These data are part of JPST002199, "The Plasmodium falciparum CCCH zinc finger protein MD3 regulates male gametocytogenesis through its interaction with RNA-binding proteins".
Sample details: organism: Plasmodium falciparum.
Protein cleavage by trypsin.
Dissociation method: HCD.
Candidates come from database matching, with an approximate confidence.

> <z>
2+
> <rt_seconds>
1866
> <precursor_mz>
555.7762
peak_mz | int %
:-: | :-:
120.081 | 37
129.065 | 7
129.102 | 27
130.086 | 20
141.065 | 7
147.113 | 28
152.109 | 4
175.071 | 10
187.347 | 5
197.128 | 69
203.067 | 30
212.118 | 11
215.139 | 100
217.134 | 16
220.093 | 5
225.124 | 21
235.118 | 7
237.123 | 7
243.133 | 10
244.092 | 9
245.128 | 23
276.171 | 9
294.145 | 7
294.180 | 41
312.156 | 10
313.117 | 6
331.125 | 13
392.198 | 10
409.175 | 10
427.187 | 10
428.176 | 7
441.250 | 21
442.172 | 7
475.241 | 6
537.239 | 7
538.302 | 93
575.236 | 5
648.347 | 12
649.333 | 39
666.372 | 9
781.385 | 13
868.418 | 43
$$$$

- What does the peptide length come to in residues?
  Peptide length = 9 residues.

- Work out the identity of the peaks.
  147.113 y1, 294.180 y2, 441.250 y3, 538.302 y4, 781.385 y6, 868.418 y7, 243.133 b2, 129.102 y1-H2O, 130.086 y1-NH3, 276.171 y2-H2O, 649.333 y5-NH3, 225.124 b2-H2O, 312.156 b3-H2O, 427.187 b4-H2O, 215.139 a2, 175.071 SD-CO internal, 203.067 SD internal, 217.134 PF-CO internal, 244.092 DQ internal, 245.128 PF internal, 331.125 SDQ internal, 392.198 PFF internal, 428.176 SDQP internal, 120.081 imm. F

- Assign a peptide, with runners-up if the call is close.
  - ELSDQPFFK, probability 99%

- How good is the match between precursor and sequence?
  The deviation from the calculated m/z of 555.7769 is -1.3 ppm.